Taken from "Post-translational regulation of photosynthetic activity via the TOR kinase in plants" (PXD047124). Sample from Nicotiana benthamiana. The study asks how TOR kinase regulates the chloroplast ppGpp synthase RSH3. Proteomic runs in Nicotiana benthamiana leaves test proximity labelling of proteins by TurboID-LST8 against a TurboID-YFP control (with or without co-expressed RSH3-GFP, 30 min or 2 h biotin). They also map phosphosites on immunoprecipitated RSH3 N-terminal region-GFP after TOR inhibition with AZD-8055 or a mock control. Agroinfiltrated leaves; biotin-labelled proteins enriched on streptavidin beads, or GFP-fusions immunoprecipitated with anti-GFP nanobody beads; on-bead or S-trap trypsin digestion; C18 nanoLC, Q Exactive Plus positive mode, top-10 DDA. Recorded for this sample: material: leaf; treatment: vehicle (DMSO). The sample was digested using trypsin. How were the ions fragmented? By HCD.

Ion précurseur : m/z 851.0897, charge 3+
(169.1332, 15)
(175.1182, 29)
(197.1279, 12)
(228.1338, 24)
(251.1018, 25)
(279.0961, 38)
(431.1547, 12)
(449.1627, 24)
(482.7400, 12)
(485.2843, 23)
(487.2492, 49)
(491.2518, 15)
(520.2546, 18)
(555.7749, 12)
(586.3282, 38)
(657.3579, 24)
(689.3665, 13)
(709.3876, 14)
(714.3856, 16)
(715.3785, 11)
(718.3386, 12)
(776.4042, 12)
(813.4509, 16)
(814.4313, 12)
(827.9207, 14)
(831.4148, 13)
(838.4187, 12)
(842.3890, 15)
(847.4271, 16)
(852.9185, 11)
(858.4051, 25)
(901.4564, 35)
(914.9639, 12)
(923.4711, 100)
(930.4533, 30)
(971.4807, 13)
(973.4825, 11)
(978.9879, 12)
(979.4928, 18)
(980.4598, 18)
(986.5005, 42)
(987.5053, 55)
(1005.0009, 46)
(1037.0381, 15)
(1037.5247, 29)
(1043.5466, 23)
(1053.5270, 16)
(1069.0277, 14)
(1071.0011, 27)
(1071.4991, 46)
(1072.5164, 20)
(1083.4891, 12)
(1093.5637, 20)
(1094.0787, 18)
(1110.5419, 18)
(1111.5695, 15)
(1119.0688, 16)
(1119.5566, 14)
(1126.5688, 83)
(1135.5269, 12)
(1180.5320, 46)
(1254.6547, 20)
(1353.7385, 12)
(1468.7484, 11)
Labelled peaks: y5+ = 487.2492; y7+ = 657.3579; y10+ = 930.4533; y12+ = 1126.5688; y13+ = 1254.6547; y14+ = 1353.7385; y15+ = 1468.7484; y17++ = 827.9207; y18++ = 901.4564; y20++ = 986.5005; y22++ = 1093.5637; b2+ = 279.0961; b10+ = 1083.4891; b4-H2O+ = 449.1627; b11-H2O+ = 1180.5320; b16-NH3++ = 831.4148; a2+ = 251.1018
Suggested sequence: YDSTLGIFDADVKPVGTDGISVD[Dehydrated]GK
Certainty: likely
Alternative assignments: YDSTLGIFDADVKPVGTDGIS[Dehydrated]VDGK (unlikely)
These differ only in where the modification sits.
Precursor neutral mass: 2550.247 Da